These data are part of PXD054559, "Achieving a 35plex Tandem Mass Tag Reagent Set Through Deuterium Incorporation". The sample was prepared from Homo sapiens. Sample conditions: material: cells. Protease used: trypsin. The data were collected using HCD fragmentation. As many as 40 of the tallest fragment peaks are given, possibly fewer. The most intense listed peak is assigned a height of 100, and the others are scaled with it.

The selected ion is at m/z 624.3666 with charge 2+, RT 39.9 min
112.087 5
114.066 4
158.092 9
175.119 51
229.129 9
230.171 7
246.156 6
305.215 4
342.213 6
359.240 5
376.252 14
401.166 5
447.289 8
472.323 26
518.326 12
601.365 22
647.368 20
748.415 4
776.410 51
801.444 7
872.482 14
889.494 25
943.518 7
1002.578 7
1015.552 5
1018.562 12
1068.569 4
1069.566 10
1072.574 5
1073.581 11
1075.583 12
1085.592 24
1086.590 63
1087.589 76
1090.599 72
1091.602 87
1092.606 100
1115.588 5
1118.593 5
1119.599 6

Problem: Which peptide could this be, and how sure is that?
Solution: (+304.21)-AAAEELLAR, 99%

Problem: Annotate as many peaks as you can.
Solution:
* 112.087 = immonium R-NH3
* 158.092 = y1-NH3
* 175.119 = y1
* 229.129 = y2-NH3
* 246.156 = y2
* 305.215 = intact tag
* 342.213 = y3-NH3
* 359.240 = y3
* 376.252 = b1
* 401.166 = AAEE internal
* 447.289 = b2
* 472.323 = y4
* 518.326 = b3
* 601.365 = y5
* 647.368 = b4
* 748.415 = a5
* 776.410 = b5
* 801.444 = y7
* 872.482 = y8
* 889.494 = b6
* 1002.578 = b7

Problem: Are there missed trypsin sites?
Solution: No.

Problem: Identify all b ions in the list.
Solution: b1, b2, b3, b4, b5, b6 and b7.

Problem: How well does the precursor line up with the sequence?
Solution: Using the theoretical m/z of 624.3676, one obtains an error of -1.6 ppm.